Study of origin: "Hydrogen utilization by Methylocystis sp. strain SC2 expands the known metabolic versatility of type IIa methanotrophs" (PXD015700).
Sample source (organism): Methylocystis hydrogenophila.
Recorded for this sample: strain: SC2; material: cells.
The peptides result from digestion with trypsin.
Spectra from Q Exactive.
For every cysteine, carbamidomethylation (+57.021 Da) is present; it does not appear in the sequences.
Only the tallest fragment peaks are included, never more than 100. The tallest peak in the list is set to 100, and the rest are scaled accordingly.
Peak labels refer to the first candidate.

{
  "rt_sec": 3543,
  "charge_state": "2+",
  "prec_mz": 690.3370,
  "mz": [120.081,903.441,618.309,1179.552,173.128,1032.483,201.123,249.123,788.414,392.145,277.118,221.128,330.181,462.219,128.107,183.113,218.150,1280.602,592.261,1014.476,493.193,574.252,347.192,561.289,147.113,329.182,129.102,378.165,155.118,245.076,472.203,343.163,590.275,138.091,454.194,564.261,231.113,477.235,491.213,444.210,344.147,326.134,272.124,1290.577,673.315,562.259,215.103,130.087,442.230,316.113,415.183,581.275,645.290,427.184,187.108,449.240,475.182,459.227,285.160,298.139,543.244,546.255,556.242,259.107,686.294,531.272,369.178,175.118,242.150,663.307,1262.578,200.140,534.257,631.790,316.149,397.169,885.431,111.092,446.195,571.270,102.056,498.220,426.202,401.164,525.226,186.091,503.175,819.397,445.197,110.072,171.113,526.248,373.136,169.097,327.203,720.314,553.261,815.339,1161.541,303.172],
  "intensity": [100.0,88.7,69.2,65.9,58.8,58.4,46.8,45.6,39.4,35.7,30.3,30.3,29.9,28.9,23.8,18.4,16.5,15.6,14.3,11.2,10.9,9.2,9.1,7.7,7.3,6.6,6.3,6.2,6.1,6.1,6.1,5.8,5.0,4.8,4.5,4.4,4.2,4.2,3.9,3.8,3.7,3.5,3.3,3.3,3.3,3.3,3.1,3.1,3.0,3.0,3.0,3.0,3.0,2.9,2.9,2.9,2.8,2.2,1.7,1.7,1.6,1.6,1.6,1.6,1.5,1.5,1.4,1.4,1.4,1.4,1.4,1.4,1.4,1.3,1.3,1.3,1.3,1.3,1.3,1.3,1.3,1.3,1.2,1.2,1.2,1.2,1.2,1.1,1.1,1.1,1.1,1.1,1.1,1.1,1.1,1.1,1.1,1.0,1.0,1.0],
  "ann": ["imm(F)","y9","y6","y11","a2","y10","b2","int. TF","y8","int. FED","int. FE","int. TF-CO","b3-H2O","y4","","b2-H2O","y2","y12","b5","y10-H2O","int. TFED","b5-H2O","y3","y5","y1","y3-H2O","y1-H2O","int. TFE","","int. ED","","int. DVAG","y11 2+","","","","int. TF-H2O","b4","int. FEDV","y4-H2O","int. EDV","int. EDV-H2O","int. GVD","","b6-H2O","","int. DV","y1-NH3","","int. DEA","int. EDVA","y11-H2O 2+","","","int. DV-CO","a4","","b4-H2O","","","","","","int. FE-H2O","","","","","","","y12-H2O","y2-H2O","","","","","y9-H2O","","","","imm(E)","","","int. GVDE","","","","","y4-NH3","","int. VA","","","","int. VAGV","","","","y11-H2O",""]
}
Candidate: VTFEDVAGVDEAK, probability 99%
Formula: C60H94N14O23
Backbone bonds with an ion: 11 of 12
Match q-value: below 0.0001
Neutral mass: 1378.659 Da
Order not shown by the fragments: V6-A7